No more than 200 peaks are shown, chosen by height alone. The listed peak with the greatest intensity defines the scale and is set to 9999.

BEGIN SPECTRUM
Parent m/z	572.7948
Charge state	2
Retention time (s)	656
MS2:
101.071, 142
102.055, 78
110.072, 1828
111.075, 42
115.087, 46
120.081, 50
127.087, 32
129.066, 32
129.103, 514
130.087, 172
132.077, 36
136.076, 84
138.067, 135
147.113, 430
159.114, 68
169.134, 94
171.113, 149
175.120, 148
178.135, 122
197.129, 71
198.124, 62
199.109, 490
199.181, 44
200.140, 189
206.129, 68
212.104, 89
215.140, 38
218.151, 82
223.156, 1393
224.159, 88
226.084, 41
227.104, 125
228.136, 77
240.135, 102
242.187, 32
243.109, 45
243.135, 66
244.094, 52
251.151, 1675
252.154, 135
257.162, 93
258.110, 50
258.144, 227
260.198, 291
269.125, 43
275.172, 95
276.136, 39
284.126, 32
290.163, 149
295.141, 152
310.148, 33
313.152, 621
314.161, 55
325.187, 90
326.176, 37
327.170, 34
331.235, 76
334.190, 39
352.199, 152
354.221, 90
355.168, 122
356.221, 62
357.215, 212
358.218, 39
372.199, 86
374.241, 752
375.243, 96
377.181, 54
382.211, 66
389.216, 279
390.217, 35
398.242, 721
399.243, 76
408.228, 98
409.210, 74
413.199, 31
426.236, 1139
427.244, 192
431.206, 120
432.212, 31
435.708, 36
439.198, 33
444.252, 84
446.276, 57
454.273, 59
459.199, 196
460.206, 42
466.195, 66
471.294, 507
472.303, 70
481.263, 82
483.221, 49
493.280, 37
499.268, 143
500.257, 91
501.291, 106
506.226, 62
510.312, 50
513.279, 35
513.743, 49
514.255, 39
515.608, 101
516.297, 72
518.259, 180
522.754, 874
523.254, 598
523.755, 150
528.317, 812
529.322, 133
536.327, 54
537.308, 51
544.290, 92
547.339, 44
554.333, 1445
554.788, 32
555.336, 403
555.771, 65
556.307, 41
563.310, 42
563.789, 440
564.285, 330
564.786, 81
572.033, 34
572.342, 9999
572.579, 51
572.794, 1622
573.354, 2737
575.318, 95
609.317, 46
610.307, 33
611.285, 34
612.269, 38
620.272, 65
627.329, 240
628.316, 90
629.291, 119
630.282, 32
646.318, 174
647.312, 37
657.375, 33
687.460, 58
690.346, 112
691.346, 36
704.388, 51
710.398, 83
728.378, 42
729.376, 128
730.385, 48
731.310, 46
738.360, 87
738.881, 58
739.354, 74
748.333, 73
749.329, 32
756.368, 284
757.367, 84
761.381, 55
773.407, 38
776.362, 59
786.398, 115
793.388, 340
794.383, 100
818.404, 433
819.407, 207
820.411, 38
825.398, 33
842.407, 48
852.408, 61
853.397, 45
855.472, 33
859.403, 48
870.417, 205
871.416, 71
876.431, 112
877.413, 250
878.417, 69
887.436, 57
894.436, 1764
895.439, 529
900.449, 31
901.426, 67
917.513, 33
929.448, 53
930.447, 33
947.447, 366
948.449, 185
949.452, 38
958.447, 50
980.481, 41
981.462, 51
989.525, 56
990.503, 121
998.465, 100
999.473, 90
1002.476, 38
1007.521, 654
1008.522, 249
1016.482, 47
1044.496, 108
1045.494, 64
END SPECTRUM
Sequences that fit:
- HLTFQENQK [0.99]
Chemical formula: C50H77N15O16; Calculated mass: 1143.5673 Da; Bond coverage: 8 of 8; Protein match: Uncharacterized protein (DVU_2019, Q72AH6); Protein positions: 526-534; Order taken from the database: none
Interpreted peaks: 101.071 Q immonium, 102.055 E immonium, 110.072 H immonium, 111.075 H immonium isotope, 120.081 F immonium, 129.103 y1-H2O, 130.087 y1-NH3, 147.113 y1, 215.140 int. LT, 223.156 a2, 224.159 a2 isotope, 226.084 int. EN-H2O, 243.109 int. NQ, 244.094 int. EN, 251.151 b2, 252.154 b2 isotope, 257.162 y2-H2O, 258.110 int. QE, 258.144 y2-NH3, 275.172 y2, 276.136 int. FQ, 334.190 b3-H2O, 352.199 b3, 377.181 int. TFQ, 389.216 y3, 390.217 y3 isotope, 435.708 b7++, 499.268 b4, 506.226 int. TFQE, 518.259 y4, 563.789 p-H2O++, 572.794 p++, 609.317 b5-H2O, 610.307 b5-NH3, 627.329 b5, 629.291 y5-NH3, 646.318 y5, 728.378 a6, 738.360 b6-H2O, 756.368 b6, 757.367 b6 isotope, 776.362 y6-NH3, 793.388 y6, 852.408 b7-H2O, 870.417 b7, 871.416 b7 isotope, 876.431 y7-H2O, 877.413 y7-NH3, 878.417 y7-NH3 isotope, 894.436 y7, 895.439 y7 isotope, 998.465 b8, 999.473 b8 isotope, 1007.521 y8, 1008.522 y8 isotope
Probably mixed in: VPEGADEATVR/2 at m/z 572.29, with 175.120 y1, 197.129 b2, 446.276 y4, 575.318 y5, 690.346 y6, 761.381 y7, 818.404 y8, 947.447 y9, 1044.496 y10

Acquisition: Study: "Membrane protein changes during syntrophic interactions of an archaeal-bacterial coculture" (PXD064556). The study covers Nitratidesulfovibrio vulgaris str. Hildenborough and Methanococcus maripaludis S2. Proteins were subjected to digestion with trypsin. The spectra come from Orbitrap Exploris 480, and fragmentation was by HCD.